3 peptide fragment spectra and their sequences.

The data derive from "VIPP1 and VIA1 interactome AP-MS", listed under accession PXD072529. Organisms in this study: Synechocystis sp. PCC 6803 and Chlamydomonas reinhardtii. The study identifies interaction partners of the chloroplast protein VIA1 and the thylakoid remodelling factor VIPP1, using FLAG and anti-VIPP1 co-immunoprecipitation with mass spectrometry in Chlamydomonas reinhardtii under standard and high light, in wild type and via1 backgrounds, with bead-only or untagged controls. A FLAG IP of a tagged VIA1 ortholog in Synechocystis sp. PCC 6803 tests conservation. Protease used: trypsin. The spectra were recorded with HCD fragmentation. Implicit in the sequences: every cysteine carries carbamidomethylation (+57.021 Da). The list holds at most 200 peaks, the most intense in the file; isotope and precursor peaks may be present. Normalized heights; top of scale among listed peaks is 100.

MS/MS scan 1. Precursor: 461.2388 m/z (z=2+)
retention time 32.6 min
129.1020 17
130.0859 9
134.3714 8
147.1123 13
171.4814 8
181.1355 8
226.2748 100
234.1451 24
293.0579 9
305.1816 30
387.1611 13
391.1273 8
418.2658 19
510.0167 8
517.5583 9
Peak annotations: 147.1123 [y1 +K], 234.1451 [y2 +S], 305.1816 [y3 +A], 418.2658 [y4 +L], 391.1273 [b3 +M(ox)NE], 129.1020 [y1-H2O], 130.0859 [y1-NH3]
Candidates:
1) M(ox)NELLASK - 99%

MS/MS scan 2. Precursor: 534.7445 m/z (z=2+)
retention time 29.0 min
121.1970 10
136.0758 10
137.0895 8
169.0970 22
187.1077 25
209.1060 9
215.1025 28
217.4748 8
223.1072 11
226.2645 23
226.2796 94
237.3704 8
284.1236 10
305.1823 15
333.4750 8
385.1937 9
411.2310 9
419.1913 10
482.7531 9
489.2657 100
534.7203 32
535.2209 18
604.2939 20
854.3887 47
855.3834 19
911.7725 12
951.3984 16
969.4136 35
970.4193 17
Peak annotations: 305.1823 [y3 +TGK], 489.2657 [y5 +PS], 604.2939 [y6 +D], 854.3887 [y8 +SY], 969.4136 [y9 +D], 215.1025 [b2 +VD], 951.3984 [y9-H2O], 284.1236 [b3-H2O], 187.1077 [a2], 136.0758 [imm(Y)], 970.4193 [y9 isotope]
Candidates:
1) VDSYDPSTGK - 99%

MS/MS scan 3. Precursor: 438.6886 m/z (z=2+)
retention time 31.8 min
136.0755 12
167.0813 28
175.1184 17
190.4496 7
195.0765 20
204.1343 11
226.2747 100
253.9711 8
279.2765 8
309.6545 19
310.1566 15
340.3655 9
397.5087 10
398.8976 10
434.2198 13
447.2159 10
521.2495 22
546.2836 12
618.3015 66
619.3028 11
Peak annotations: 175.1184 [y1 +R], 434.2198 [y3 +CV], 521.2495 [y4 +S], 618.3015 [y5 +P], 309.6545 [y5++], 195.0765 [b2-CH4SO], 310.1566 [y5++ isotope], 619.3028 [y5 isotope]
Candidates:
1) (pyro)-QM(ox)PSCVR - 99%